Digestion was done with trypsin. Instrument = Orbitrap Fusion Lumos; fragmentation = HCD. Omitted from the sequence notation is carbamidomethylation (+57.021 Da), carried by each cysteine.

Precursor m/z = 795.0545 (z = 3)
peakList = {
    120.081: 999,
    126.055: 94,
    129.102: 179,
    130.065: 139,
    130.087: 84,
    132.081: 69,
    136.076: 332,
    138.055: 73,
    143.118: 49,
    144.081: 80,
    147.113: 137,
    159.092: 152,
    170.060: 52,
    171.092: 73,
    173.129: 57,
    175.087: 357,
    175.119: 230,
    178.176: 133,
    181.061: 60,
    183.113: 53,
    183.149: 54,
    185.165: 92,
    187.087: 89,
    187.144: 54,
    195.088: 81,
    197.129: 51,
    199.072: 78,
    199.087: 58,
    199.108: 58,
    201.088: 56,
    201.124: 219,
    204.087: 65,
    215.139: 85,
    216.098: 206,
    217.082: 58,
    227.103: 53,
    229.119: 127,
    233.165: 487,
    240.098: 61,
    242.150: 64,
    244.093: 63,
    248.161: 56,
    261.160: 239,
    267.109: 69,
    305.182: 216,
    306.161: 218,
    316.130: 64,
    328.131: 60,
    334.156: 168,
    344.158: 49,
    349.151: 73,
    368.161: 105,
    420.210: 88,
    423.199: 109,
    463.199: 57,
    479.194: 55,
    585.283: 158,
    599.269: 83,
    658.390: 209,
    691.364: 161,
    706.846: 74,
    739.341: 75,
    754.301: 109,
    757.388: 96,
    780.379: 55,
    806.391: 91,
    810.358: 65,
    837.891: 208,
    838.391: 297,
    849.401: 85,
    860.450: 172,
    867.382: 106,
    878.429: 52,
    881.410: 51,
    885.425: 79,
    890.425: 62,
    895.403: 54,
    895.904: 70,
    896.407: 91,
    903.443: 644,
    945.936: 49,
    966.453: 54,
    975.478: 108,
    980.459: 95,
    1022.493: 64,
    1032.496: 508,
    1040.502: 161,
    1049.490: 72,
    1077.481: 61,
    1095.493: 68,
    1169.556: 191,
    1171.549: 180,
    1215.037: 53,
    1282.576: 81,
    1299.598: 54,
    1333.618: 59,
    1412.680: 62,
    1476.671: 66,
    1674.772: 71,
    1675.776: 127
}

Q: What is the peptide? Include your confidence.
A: LFSQQGYFLQMHPDGTIDGTK
P(correct): 0.99

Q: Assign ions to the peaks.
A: immonium F (120.081), y(9) (903.443), a(2) (233.165), immonium Y (136.076), b(14)-NH3++ (838.391), b(2) (261.160), internal-ID-CO (201.124), y(3) (305.182), b(14)-H2O++ (837.891), internal-SQ (216.098), y(11) (1171.549), y(1)-H2O (129.102), y(10) (1040.502), y(7) (691.364), y(1) (147.113), internal-ID (229.119), b(14)-H2O M+1 (1675.776), internal-GYF (368.161), y(8) (806.391), y(4) (420.210), internal-TI (215.139), y(1)-NH3 (130.087), internal-PDGTID (599.269), y(12)-NH3 (1282.576), y(9)-H2O (885.425), y(13)++ (706.846), internal-QGY (349.151), b(14)-H2O (1674.772), internal-LQ (242.150), y(10)-H2O (1022.493), y(16)++ (890.425), y(13) (1412.680), y(2) (248.161), y(14)++ (780.379), y(12) (1299.598), internal-TI-CO (187.144), y(16)-H2O++ (881.410), internal-TI-H2O (197.129), internal-SQQ (344.158), y(17)-NH3++ (945.936)